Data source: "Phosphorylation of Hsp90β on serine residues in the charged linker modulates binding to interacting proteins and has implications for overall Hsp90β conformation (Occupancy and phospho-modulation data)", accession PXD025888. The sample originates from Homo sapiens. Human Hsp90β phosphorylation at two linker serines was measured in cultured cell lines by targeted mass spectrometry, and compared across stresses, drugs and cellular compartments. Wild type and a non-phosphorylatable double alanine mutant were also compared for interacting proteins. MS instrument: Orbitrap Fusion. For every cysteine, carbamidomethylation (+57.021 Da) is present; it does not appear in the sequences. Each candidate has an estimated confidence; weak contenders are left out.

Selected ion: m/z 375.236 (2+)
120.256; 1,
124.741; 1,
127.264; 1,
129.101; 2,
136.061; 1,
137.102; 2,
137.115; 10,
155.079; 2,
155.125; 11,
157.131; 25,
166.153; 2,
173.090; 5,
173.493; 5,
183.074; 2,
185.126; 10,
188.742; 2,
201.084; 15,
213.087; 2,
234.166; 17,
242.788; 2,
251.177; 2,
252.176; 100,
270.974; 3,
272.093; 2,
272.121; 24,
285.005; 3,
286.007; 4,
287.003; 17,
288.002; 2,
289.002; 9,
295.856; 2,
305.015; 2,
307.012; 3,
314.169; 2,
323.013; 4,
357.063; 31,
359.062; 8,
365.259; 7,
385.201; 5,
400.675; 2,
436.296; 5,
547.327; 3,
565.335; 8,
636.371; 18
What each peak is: 155.125 y1+, 252.176 y2+, 365.259 y3+, 436.296 y4+, 565.335 y5+, 636.371 y6+, 185.126 b2+, 314.169 b3+, 385.201 b4+, 137.115 y1-H2O+, 234.166 y2-H2O+, 547.327 y5-H2O+, 157.131 a2+, 173.090 int(AE-CO), 183.074 int(AE-H2O), 201.084 int(AE), 272.121 int(AEA)
Proposed sequence: LAEALPK[Label:13C(6)15N(2)] - almost certain, 99%
PTMs: a heavy SILAC label on K7
Molecular formula: C28[13C]6H60N6[15N]2O10
Intensity explained: 70%
Bond coverage: 6 of 6
Order not fixed by the main ion series: none